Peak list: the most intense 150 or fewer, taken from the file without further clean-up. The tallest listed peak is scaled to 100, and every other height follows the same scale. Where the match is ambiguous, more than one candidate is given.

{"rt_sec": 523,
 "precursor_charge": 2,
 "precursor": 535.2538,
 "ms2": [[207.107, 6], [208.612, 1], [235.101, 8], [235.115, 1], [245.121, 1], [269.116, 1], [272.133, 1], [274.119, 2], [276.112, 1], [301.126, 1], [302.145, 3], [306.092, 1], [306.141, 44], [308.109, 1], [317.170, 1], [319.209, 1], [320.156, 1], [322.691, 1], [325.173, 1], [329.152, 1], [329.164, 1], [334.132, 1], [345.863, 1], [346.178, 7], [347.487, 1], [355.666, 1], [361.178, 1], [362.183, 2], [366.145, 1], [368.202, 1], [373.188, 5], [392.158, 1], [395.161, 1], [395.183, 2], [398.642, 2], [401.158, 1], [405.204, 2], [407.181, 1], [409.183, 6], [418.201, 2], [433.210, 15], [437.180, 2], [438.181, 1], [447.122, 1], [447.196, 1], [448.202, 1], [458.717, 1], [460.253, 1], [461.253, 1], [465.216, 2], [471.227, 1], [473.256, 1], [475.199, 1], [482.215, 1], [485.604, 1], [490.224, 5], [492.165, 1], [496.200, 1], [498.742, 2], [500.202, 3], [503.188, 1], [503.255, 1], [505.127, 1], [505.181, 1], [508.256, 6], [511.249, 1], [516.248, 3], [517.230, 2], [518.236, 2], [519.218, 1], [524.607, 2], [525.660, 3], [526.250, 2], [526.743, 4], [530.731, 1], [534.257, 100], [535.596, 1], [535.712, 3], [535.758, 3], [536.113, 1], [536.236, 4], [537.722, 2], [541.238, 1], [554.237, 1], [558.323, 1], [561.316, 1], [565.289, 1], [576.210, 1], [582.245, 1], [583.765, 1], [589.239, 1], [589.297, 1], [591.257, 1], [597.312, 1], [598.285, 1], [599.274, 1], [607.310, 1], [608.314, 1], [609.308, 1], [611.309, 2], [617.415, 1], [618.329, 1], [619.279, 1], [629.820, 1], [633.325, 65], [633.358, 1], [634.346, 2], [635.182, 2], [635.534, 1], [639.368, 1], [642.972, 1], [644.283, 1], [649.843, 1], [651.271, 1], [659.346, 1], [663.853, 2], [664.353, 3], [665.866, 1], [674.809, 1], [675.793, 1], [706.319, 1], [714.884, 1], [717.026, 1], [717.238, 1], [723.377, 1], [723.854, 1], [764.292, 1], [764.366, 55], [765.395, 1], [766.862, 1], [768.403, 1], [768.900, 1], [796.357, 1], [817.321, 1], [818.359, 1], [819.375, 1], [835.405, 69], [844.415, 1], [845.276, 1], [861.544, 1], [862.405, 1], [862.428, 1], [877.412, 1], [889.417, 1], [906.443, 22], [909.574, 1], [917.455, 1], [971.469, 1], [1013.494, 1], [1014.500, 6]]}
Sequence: YAAMVTSGNR (very high, 99%)
Theoretical neutral mass: 1068.5022 Da
Precursor error: -8.6 ppm
Share of listed intensity explained: 56%
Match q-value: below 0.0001
Neutral mass: 1068.493 Da
Order not shown by the fragments: V5-T6, G8-R10
Peak identities: 346.178: y3; 433.210: y4; 633.325: y6; 317.170: y6++; 764.366: y7; 835.405: y8; 418.201: y8++; 906.443: y9; 235.101: b2; 306.141: b3; 437.180: b4; 272.133: y2-NH3; 329.152: y3-NH3; 516.248: y5-H2O; 517.230: y5-NH3; 818.359: y8-NH3; 889.417: y9-NH3; 518.236: b5-H2O; 619.279: b6-H2O; 706.319: b7-H2O; 207.107: a2; 409.183: a4; 526.250: prec-H2O++; 526.743: prec-NH3++; 274.119: internal AAM; 373.188: internal AAMV; 438.181: b4 M+1

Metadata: Enzymatic digestion was performed using trypsin.